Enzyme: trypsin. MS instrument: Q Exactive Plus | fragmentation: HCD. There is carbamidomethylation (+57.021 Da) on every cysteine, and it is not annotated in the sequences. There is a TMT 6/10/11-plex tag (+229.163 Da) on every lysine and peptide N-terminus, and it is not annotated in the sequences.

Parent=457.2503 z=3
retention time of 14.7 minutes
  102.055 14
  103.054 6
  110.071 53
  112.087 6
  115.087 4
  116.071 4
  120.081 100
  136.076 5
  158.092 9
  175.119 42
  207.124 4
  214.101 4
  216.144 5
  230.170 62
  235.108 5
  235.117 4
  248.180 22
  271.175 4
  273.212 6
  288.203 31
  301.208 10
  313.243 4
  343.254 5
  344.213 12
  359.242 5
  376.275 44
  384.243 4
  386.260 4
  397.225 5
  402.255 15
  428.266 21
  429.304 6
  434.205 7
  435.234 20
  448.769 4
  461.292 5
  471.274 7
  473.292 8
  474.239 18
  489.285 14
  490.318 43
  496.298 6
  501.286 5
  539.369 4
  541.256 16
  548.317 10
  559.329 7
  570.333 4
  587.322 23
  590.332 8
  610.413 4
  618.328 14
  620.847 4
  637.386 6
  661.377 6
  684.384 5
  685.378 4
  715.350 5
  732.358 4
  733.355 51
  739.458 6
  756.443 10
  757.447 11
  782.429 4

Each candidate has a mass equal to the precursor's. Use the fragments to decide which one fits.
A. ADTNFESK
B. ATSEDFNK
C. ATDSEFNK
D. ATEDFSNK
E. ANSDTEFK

Answer: B
Matched b and y fragment ions: 2 for A, 8 for B, 6 for C, 4 for D and 2 for E.

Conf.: 99%
Identified fragments: 102.055 is E immonium | 120.081 is F immonium | 230.170 is whole tag | 273.212 is a1 | 301.208 is b1 | 376.275 is y1 | 384.243 is b2-18 | 402.255 is b2 | 461.292 is a3 | 471.274 is b3-18 | 473.292 is y2-17 | 489.285 is b3 | 490.318 is y2 | 590.332 is a4 | 618.328 is b4 | 637.386 is y3 | 715.350 is b5-18 | 733.355 is b5